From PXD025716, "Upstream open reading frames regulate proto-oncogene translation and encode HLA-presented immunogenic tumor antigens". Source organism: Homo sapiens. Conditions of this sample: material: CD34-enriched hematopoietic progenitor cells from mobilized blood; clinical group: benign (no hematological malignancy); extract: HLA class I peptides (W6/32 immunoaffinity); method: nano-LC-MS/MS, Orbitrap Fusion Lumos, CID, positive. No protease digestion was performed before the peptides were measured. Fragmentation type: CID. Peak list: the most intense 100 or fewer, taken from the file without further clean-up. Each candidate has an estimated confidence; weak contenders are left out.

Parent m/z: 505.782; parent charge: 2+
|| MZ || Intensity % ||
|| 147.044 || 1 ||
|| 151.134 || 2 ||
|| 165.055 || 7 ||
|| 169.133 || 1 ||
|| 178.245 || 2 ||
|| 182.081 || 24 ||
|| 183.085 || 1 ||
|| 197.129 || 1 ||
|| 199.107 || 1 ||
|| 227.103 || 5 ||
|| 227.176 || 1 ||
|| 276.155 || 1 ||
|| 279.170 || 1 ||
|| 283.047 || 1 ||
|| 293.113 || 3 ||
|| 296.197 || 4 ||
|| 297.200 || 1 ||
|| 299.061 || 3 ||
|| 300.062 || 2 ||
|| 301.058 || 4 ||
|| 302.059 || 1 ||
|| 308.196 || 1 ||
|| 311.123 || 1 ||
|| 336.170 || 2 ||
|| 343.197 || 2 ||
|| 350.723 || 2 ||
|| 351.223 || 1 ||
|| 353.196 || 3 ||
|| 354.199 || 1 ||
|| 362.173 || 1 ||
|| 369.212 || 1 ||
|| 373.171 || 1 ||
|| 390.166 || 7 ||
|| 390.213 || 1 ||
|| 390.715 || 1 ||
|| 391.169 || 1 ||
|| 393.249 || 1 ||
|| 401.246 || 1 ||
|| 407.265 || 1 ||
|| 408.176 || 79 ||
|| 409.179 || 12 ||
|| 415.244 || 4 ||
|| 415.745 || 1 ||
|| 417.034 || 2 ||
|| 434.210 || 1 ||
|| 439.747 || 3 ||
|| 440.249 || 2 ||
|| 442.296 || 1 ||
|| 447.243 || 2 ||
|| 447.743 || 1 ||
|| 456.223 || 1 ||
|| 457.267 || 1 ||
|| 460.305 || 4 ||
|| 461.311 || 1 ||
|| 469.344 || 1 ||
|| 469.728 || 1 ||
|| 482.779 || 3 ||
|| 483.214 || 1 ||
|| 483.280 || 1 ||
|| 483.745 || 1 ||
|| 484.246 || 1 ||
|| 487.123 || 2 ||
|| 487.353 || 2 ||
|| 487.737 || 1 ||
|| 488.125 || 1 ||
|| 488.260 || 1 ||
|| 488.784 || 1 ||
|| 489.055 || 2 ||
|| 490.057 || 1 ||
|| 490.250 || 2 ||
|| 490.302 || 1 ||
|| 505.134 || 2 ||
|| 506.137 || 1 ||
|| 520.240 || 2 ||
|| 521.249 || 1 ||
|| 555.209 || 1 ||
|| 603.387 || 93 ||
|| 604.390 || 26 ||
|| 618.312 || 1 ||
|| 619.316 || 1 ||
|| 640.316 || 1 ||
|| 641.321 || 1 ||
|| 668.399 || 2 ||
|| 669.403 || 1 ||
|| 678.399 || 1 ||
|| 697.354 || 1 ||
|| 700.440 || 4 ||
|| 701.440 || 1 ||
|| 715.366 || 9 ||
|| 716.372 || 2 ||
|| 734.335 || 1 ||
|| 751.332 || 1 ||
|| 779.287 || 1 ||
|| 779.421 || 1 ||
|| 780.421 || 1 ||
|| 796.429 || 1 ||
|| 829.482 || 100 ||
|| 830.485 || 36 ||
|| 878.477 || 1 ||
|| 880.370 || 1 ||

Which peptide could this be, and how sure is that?
- VPVPPLPEY	0.98

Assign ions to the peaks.
182.08 is y1 | 311.12 is y2 | 408.18 is y3 | 618.31 is y5 | 715.37 is y6 | 197.13 is b2 | 296.20 is b3 | 393.25 is b4 | 490.30 is b5 | 603.39 is b6 | 700.44 is b7 | 829.48 is b8 | 293.11 is y2-H2O | 390.17 is y3-H2O | 697.35 is y6-H2O | 796.43 is y7-H2O | 169.13 is a2 | 199.11 is int. PE-CO | 227.10 is int. PE | 308.20 is int. PPL | 407.27 is int. VPPL | 183.09 is y1 13C | 297.20 is b3 13C | 391.17 is y3-H2O 13C | 409.18 is y3 13C | 604.39 is b6 13C | 619.32 is y5 13C | 701.44 is b7 13C | 716.37 is y6 13C | 830.49 is b8 13C
Looks chimeric with: SLDGFDVASV (2+), giving 276.16 is y3 | 373.17 is b4 | 490.25 is y5 | 520.24 is b5 | 734.34 is b7